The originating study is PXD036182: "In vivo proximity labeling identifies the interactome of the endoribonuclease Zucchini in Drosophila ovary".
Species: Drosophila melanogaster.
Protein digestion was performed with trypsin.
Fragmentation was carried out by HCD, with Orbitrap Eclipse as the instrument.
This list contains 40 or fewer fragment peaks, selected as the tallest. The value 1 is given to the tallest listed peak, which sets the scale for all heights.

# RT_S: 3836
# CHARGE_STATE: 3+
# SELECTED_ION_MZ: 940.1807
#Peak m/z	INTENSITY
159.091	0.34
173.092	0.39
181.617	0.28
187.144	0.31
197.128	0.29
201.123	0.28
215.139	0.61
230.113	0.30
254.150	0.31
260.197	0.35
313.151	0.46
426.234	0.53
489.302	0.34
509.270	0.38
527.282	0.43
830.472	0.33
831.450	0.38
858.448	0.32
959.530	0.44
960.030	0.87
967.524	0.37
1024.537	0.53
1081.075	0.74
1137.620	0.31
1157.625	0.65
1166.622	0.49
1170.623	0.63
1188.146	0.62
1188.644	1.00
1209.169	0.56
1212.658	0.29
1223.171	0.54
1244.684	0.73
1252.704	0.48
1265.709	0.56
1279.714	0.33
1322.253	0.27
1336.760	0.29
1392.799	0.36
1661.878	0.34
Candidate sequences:
* TAGTLTIIDTGIGMTKSDLVNNLGTIAK (prob. 0.90)
Monoisotopic mass: 2817.5158 Da | Intensity explained: 49% | Backbone bonds with an ion: 10 of 27 | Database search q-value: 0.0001 | Protein match: Heat shock protein 83 (Hsp83, P02828) | Protein positions: 73-100 | Neutral mass: 2817.520 Da
Annotation:
* 173.092 = b2
* 187.144 = int TL-CO
* 197.128 = int TL-H2O
* 201.123 = y2-NH3
* 215.139 = int TL
* 230.113 = b3
* 313.151 = b4-H2O
* 426.234 = b5-H2O
* 489.302 = y5
* 527.282 = b6-H2O
* 830.472 = y8
* 831.450 = b17²⁺
* 1024.537 = y20²⁺
* 1081.075 = y21²⁺
* 1137.620 = y22²⁺
* 1188.146 = y23²⁺
* 1188.644 = y23²⁺ iso1
* 1244.684 = y12
* 1661.878 = b17